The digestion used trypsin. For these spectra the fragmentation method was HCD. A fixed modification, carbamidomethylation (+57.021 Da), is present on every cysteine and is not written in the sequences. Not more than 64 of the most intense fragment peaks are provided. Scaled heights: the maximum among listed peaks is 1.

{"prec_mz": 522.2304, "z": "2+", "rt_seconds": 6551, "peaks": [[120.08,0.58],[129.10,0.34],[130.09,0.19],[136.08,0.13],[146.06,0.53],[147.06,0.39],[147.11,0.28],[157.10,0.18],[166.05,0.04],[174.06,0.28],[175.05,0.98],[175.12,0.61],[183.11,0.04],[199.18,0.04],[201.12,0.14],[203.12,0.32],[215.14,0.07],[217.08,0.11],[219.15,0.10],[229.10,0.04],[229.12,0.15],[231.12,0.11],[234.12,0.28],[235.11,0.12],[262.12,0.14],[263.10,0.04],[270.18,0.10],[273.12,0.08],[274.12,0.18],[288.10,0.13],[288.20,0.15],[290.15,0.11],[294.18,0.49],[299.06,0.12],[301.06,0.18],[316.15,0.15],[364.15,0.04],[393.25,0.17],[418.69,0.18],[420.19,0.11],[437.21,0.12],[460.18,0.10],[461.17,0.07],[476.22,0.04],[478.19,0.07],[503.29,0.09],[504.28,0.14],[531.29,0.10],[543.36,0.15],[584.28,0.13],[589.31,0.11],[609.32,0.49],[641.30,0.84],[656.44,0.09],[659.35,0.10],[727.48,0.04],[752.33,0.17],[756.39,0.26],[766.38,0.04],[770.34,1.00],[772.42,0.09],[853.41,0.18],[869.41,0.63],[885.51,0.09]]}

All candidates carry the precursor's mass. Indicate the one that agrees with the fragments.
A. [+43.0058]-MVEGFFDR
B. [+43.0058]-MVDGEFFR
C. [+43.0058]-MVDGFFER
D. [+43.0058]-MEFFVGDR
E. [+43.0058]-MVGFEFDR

A fits best. Matched b and y ions stand at 10 for A, 5 for B, 5 for C, 4 for D and 7 for E.

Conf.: 0.99
Labelled peaks: 120.08 (imm F), 147.06 (a1), 175.05 (b1), 175.12 (y1), 201.12 (VE-CO internal), 229.12 (VE internal), 235.11 (FD-CO internal), 263.10 (FD internal), 273.12 (y2-NH3), 274.12 (b2), 290.15 (y2), 420.19 (y3-NH3), 437.21 (y3), 460.18 (b4), 584.28 (y4), 641.30 (y5), 752.33 (y6-H2O), 770.34 (y6), 869.41 (y7)